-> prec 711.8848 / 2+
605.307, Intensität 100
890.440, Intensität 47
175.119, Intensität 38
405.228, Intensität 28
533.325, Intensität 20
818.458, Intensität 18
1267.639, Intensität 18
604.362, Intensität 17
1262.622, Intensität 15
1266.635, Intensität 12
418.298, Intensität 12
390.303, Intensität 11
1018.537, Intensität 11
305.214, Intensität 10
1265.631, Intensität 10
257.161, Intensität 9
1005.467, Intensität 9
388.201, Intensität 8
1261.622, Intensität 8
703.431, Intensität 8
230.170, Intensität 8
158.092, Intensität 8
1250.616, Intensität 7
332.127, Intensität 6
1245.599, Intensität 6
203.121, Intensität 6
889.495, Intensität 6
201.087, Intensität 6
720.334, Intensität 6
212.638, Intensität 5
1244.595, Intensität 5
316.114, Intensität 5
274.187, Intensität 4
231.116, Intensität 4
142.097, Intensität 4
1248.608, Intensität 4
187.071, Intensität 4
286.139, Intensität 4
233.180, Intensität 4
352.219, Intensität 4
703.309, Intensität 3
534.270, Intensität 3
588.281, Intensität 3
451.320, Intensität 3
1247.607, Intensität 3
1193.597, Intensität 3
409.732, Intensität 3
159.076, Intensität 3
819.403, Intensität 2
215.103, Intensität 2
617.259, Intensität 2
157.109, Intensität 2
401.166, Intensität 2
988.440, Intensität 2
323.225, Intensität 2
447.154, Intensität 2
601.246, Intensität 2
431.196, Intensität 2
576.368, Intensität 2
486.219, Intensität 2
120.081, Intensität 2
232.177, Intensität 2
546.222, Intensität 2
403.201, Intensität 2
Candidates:
  (+304.21)-IDAVDAEMVR, almost certain
Mods: a TMTpro tag on the N-terminus
Bonds covered: 9 of 9
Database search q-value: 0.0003
Protein: Mitochondrial-processing peptidase subunit beta (Pmpcb, Q03346)
Taxon: Rattus norvegicus
Precursor neutral mass: 1421.755 Da
Order taken from the database: none
Peak assignments: 175.12 (y1), 274.19 (y2), 405.23 (y3), 534.27 (y4), 605.31 (y5), 720.33 (y6), 819.40 (y7), 890.44 (y8), 1005.47 (y9), 418.30 (b1), 533.33 (b2), 604.36 (b3), 703.43 (b4), 818.46 (b5), 889.50 (b6), 1018.54 (b7), 157.11 (y1-H2O), 158.09 (y1-NH3), 257.16 (y2-NH3), 388.20 (y3-NH3), 588.28 (y5-NH3), 703.31 (y6-NH3), 988.44 (y9-NH3), 390.30 (a1), 576.37 (a3), 159.08 (internal DA-CO), 187.07 (internal DA), 201.09 (internal AE), 203.12 (internal MV-CO), 215.10 (internal VD), 231.12 (internal MV), 286.14 (internal DAV), 316.11 (internal DAE), 332.13 (internal AEM), 401.17 (internal DAVD), 431.20 (internal AEMV), 447.15 (internal DAEM), 305.21 (whole tag)

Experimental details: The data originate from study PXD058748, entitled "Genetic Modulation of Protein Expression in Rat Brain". The analysed material came from Rattus norvegicus. Sample details: material: whole brain. Digestion was done with trypsin. Mass spectrometer Orbitrap Fusion, fragmentation HCD.